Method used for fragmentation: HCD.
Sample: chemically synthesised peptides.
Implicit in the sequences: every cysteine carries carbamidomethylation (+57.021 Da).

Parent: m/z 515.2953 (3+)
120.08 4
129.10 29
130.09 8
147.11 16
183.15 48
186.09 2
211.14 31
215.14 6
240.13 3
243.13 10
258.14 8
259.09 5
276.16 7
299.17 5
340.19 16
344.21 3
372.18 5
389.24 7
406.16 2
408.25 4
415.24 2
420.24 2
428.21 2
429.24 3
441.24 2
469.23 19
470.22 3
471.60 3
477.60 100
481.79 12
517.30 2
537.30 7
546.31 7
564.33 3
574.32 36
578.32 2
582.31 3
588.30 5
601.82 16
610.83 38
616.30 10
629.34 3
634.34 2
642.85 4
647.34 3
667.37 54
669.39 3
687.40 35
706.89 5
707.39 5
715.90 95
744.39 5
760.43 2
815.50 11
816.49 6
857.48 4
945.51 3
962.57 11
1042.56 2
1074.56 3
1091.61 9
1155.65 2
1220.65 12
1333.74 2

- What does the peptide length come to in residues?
  It contains 13 residues.

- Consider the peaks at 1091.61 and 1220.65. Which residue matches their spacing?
  The observed gap, 129.04, agrees with the residue mass of glutamate (E), 129.04.

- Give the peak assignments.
  120.08,immonium F
129.10,y1-H2O
130.09,y1-NH3
147.11,y1
183.15,a2
186.09,int GQ
211.14,b2
215.14,int LE-CO
243.13,int LE
258.14,y2-H2O
259.09,int EE
276.16,y2
299.17,int LGQ
340.19,int PLE
344.21,y6²⁺
372.18,int LEE
389.24,y3
406.16,int EEF
408.25,y7²⁺
420.24,b7-H2O²⁺
428.21,int GQLE
429.24,b7²⁺
469.23,int PLEE
477.60,y12³⁺
481.79,y8²⁺
517.30,y4
537.30,y9-H2O²⁺
546.31,y9²⁺
574.32,y5
578.32,b10²⁺
582.31,b5
601.82,y10-H2O²⁺
610.83,y10²⁺
616.30,int PLEEF
667.37,y11²⁺
669.39,y6-H2O
687.40,y6
706.89,y12-H2O²⁺
707.39,y12-NH3²⁺
715.90,y12²⁺
744.39,int PLEEFK
815.50,y7
857.48,b7
962.57,y8
1091.61,y9
1155.65,b10
1220.65,y10
1333.74,y11

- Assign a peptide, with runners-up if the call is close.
  1) IPLEEFKLGQLEK, probability 99%